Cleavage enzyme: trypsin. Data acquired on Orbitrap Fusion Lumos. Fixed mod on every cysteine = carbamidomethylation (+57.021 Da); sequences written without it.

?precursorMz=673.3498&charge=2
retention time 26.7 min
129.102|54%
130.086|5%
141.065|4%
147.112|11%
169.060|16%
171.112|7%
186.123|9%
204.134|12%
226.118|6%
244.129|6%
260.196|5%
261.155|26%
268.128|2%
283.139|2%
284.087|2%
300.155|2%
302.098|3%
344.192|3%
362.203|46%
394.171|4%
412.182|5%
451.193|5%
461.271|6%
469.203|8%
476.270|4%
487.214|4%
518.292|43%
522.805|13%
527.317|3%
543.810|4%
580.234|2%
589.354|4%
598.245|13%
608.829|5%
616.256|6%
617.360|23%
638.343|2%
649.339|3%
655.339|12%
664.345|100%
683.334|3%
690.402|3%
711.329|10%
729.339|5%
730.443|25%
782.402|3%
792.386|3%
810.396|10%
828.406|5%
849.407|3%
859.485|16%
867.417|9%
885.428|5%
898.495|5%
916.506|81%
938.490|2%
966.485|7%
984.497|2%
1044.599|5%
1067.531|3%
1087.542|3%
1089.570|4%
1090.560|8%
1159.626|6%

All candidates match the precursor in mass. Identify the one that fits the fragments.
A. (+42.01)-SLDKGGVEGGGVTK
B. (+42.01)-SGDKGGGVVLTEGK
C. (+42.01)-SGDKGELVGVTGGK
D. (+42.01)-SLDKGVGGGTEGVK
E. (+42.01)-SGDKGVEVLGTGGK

C
Matched ions (b and y): 6 for A, 10 for B, 21 for C, 2 for D and 13 for E.

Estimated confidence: very likely, 90%
Peak annotations: {"129.102": "y1-H2O+", "130.086": "y1-NH3+", "147.112": "y1+", "169.060": "b2-H2O+", "186.123": "y2-H2O+", "204.134": "y2+", "244.129": "y3-NH3+", "261.155": "y3+", "284.087": "b3-H2O+", "300.155": "int GEL", "302.098": "b3+", "344.192": "y4-H2O+", "362.203": "y4+", "412.182": "b4-H2O+", "461.271": "y5+", "469.203": "b5-H2O+", "487.214": "b5+", "518.292": "y6+", "522.805": "y11++", "598.245": "b6-H2O+", "608.829": "y13++", "616.256": "b6+", "617.360": "y7+", "664.345": "parent-H2O++", "711.329": "b7-H2O+", "729.339": "b7+", "730.443": "y8+", "810.396": "b8-H2O+", "828.406": "b8+", "859.485": "y9+", "867.417": "b9-H2O+", "885.428": "b9+", "898.495": "y10-H2O+", "916.506": "y10+", "966.485": "b10-H2O+", "984.497": "b10+", "1044.599": "y11+", "1067.531": "b11-H2O+", "1159.626": "y12+"}